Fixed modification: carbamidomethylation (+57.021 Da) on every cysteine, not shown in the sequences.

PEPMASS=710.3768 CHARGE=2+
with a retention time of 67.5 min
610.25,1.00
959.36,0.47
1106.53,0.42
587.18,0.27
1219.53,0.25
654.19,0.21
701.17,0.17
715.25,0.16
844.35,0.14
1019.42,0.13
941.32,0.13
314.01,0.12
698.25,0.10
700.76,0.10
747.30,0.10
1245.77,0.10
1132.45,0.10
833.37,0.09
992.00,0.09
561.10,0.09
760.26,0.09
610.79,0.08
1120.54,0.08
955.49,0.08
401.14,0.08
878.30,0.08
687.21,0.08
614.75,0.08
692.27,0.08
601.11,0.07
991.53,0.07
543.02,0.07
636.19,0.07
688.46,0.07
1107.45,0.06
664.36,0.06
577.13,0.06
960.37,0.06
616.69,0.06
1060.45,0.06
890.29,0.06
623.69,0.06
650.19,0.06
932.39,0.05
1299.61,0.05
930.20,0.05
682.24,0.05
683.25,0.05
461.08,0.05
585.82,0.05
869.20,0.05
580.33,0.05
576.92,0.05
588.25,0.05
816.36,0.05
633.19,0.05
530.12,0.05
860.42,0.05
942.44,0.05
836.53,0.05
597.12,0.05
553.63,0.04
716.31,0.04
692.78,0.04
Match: TVLFDEQGEIIR (confident)
Matched intensity: 62%
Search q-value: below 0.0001
Observed mass: 1418.739 Da
Fragment ions:
314.01,b3
401.14,y3
461.08,b4
530.12,y4
587.18,y5
588.25,y5 iso1
610.25,y10^2
687.21,b6-H2O
698.25,y6-NH3
701.17,prec-H2O^2
715.25,y6
716.31,y6 iso1
816.36,b7-NH3
833.37,b7
844.35,y7
890.29,b8
941.32,y8-H2O
959.36,y8
960.37,y8 iso1
1019.42,b9
1106.53,y9
1107.45,y9 iso1
1132.45,b10
1219.53,y10
1245.77,b11

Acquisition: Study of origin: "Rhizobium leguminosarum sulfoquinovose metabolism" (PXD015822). The sample analysed here came from Rhizobium cf. leguminosarum. Conditions of this sample: material: whole cell lysate; treatment: sulfoquinovose. Protease for the digest: trypsin. Fragmentation: CID; instrument: LTQ Orbitrap Elite. Fragments were measured at unit resolution, so match them within 0.5 m/z.